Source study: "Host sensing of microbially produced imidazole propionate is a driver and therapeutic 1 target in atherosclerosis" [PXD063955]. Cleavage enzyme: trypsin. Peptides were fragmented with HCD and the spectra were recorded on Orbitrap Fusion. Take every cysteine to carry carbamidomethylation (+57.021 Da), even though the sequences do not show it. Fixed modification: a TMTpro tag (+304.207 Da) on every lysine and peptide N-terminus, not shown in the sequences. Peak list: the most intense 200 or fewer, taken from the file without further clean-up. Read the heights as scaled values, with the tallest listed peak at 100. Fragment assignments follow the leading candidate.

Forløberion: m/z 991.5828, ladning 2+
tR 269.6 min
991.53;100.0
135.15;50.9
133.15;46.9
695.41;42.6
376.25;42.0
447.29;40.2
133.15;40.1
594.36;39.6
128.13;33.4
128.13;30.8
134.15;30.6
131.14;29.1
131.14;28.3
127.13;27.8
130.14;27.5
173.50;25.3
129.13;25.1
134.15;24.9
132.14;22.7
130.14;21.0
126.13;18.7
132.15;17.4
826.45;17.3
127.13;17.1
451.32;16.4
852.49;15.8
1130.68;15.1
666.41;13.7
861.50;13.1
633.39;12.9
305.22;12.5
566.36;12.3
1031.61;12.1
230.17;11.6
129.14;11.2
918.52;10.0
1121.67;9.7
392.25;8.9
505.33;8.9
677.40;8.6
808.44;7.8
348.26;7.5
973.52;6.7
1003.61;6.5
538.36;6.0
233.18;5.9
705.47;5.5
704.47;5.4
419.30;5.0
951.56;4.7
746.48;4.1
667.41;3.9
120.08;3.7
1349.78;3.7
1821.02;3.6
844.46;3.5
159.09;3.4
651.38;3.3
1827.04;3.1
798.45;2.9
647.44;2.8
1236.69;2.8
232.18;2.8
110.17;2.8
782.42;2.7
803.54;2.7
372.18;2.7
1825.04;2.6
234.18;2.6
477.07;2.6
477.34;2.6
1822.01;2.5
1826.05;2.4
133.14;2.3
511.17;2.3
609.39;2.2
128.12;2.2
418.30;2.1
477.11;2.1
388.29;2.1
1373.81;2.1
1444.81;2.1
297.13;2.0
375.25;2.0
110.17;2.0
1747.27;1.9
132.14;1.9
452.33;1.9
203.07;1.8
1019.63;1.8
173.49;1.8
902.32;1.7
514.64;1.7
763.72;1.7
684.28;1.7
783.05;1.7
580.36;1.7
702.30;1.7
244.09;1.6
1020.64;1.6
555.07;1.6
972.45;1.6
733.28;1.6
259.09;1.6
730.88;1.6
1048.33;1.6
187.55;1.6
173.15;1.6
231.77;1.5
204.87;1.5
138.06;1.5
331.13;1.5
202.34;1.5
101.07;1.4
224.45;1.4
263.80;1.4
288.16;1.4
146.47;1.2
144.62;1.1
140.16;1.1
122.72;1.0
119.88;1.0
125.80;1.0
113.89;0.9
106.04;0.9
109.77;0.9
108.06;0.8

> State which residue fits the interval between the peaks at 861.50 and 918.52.
The two peaks differ by 57.02; this matches glycine (G), residue mass 57.02.

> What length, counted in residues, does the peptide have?
It contains 13 residues.

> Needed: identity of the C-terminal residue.
That is lysine (K).

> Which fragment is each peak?
y1+ 451.32 | y2+ 538.36 | y3+ 609.39 | y4+ 666.41 | y5+ 852.49 | y6+ 951.56 | y8+ 1121.67 | y9+ 1236.69 | y10+ 1349.78 | b1+ 392.25 | b2+ 505.33 | b3+ 633.39 | b4+ 746.48 | b5+ 861.50 | b6+ 918.52 | b7+ 1031.61 | b8+ 1130.68 | b11+ 1444.81 | a2+ 477.34 | a7+ 1003.61 | immonium Q 101.07 | immonium W 159.09 | whole tag 305.22 | reporter ion 126.13 | reporter ion 127.13 | reporter ion 127.13 | reporter ion 128.12 | reporter ion 128.13 | reporter ion 128.13 | reporter ion 129.13 | reporter ion 129.14 | reporter ion 130.14 | reporter ion 130.14 | reporter ion 131.14 | reporter ion 131.14 | reporter ion 132.14 | reporter ion 132.14 | reporter ion 132.15 | reporter ion 133.14 | reporter ion 133.15 | reporter ion 133.15 | reporter ion 134.15 | reporter ion 134.15 | reporter ion 135.15 | y1+ 13C 452.33 | y4+ 13C 667.41

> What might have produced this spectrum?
{"SIQLDGLVWGASK": "near certain"}

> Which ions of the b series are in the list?
b1, b2, b3, b4, b5, b6, b7, b8 and b11.

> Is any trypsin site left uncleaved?
No.